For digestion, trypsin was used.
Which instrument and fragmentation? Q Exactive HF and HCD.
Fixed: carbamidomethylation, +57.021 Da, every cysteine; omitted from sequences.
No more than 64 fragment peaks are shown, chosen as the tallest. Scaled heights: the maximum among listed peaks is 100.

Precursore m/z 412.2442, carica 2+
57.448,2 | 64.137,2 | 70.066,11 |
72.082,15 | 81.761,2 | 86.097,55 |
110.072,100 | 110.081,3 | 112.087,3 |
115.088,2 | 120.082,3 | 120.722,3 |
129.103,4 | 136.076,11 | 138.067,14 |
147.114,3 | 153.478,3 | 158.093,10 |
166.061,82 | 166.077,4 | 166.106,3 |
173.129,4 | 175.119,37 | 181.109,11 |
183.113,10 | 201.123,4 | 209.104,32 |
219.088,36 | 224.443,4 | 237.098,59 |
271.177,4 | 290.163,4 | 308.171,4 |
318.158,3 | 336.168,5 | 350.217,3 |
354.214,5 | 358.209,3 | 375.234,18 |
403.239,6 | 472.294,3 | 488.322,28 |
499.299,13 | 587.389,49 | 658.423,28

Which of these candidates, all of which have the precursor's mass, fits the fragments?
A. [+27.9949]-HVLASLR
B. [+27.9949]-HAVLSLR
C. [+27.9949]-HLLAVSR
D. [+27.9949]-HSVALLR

Choose B, [+27.9949]-HAVLSLR.

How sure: 90%
Peak assignments: immonium H (110.072) | b1 (166.061) | b2 (237.098) | immonium L/I (86.097) | y5 (587.389) | y1 (175.119) | b2-H2O (219.088) | a2 (209.104) | y4 (488.322) | y6 (658.423) | y3 (375.234) | immonium V (72.082) | a1 (138.067) | y1-NH3 (158.093) | internal-LS-H2O (183.113) | parent-H2O++ (403.239) | b3 (336.168) | internal-LS-CO (173.129) | y2-NH3 (271.177) | internal-LS (201.123) | a3 (308.171) | y3-NH3 (358.209) | immonium R-NH3 (112.087) | b3-H2O (318.158)